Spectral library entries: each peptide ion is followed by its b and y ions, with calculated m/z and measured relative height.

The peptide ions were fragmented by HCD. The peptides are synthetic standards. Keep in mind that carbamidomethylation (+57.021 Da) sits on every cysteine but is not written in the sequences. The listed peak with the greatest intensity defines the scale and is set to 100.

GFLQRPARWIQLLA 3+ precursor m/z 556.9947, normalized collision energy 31
(203.139,9) <y2>
(205.097,4) <b2>
(463.770,1) <b8^2>
(556.809,5) <b9^2>
(613.351,10) <b10^2>
(676.401,3) <y11^2>
(677.381,69) <b11^2>
(732.944,6) <y12^2>
(733.923,100) <b12^2>
(790.465,21) <b13^2>

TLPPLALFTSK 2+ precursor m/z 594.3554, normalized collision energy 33
(147.113,2) <y1>
(215.139,7) <b2>
(234.145,2) <y2>
(335.193,1) <y3>
(438.763,15) <y8^2>
(482.261,2) <y4>
(487.289,100) <y9^2>
(595.345,1) <y5>
(666.382,3) <y6>
(779.466,3) <y7>
(876.519,11) <y8>
(973.572,13) <y9>

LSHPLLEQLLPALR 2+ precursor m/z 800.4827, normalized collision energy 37
(175.119,13) <y1>
(201.123,1) <b2>
(288.203,2) <y2>
(338.182,27) <b3>
(435.235,3) <b4>
(456.293,25) <y4>
(548.319,5) <b5>
(569.377,12) <y5>
(631.895,3) <y11^2>
(661.403,2) <b6>
(682.461,11) <y6>
(700.425,2) <y12^2>
(790.446,2) <b7>
(810.520,19) <y7>
(918.504,2) <b8>
(939.562,24) <y8>
(1031.588,1) <b9>
(1052.646,28) <y9>
(1165.730,17) <y10>
(1262.783,100) <y11>

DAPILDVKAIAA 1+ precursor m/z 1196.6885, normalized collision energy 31
(284.124,20) <b3>
(345.213,4) <y4>
(397.208,29) <b4>
(473.308,26) <y5>
(510.292,22) <b5>
(572.377,12) <y6>
(625.319,37) <b6>
(724.388,44) <b7>
(852.483,9) <b8>
(923.520,100) <b9>
(1036.604,50) <b10>
(1107.641,17) <b11>

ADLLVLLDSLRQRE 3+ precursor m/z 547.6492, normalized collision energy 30
(187.071,5) <b2>
(300.155,19) <b3>
(394.722,10) <y6^2>
(413.239,5) <b4>
(452.236,4) <y7^2>
(508.778,11) <y8^2>
(512.308,2) <b5>
(565.320,45) <y9^2>
(614.854,100) <y10^2>
(671.396,54) <y11^2>
(727.938,21) <y12^2>
(785.452,8) <y13^2>

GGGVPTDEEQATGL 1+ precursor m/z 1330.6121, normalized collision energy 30
(271.140,14) <b4>
(290.171,16) <y3>
(489.267,15) <y5>
(584.267,12) <b7>
(713.310,25) <b8>
(842.353,25) <b9>
(970.411,27) <b10>
(1041.448,26) <b11>
(1060.479,100) <y10>
(1142.496,12) <b12>

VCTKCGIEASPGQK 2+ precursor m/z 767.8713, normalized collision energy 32
(147.113,11) <y1>
(260.106,30) <b2>
(275.171,5) <y2>
(332.193,9) <y3>
(361.154,12) <b3>
(429.246,100) <y4>
(489.249,4) <b4>
(516.278,28) <y5>
(587.315,24) <y6>
(587.798,15) <y11^2>
(638.322,24) <y12^2>
(649.280,18) <b5>
(706.301,4) <b6>
(716.357,28) <y7>
(718.337,45) <y13^2>
(819.385,11) <b7>
(829.441,9) <y8>
(886.463,42) <y9>
(948.428,5) <b8>
(1019.465,8) <b9>
(1046.494,65) <y10>
(1106.497,18) <b10>
(1174.589,19) <y11>
(1260.571,1) <b12>
(1275.636,27) <y12>

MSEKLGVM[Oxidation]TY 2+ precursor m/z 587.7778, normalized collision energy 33
(182.081,93) <y1>
(219.080,42) <b2>
(283.129,100) <y2>
(373.199,4) <b7^2>
(430.164,21) <y3>
(446.717,11) <b8^2>
(476.217,14) <b4>
(497.241,4) <b9^2>
(522.258,5) <y9^2>
(589.301,31) <b5>
(646.323,21) <b6>
(699.338,12) <y6>
(745.391,52) <b7>
(827.433,26) <y7>
(892.427,32) <b8>
(956.476,37) <y8>
(993.474,10) <b9>
(1043.508,69) <y9>

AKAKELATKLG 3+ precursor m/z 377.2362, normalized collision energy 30
(189.123,46) <y2>
(200.139,89) <b2>
(209.637,1) <y4^2>
(245.155,7) <y5^2>
(264.661,17) <b5^2>
(271.176,29) <b3>
(301.697,5) <y6^2>
(317.218,57) <y3>
(321.203,16) <b6^2>
(356.721,3) <b7^2>
(366.219,4) <y7^2>
(399.271,16) <b4>
(407.245,6) <b8^2>
(418.266,80) <y4>
(430.266,29) <y8^2>
(465.785,43) <y9^2>
(471.293,16) <b9^2>
(489.303,100) <y5>
(528.314,18) <b5>
(529.832,14) <y10^2>
(602.387,33) <y6>
(641.398,9) <b6>
(712.435,5) <b7>
(731.430,26) <y7>
(813.483,16) <b8>
(859.525,4) <y8>
(930.562,2) <y9>